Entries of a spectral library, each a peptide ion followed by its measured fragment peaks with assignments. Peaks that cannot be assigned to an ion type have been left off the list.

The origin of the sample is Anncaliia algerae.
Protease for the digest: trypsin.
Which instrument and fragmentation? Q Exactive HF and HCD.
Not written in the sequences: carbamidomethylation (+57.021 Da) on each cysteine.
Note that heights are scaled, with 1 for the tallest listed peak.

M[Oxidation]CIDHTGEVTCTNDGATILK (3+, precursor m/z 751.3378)
(129.1022, 1.000) y1-H2O
(130.0859, 0.307) y1-NH3
(133.0428, 0.577) immonium C(cam)
(147.1129, 0.605) y1
(260.1965, 0.541) y2
(262.0846, 0.324) internal-TC
(308.0727, 0.276) b2
(373.2829, 0.321) y3
(474.3259, 0.304) y4
(480.6809, 0.726) b8²⁺
(571.7326, 0.482) b10-H2O²⁺
(602.3858, 0.507) y6
(717.4071, 0.357) y7
(831.4570, 0.846) y8
(896.3537, 0.328) b8-CH4SO
(932.5048, 0.483) y9
(960.3477, 0.782) b8
(1059.4135, 0.398) b9
(1193.5774, 0.352) y11
Match confidence: 99%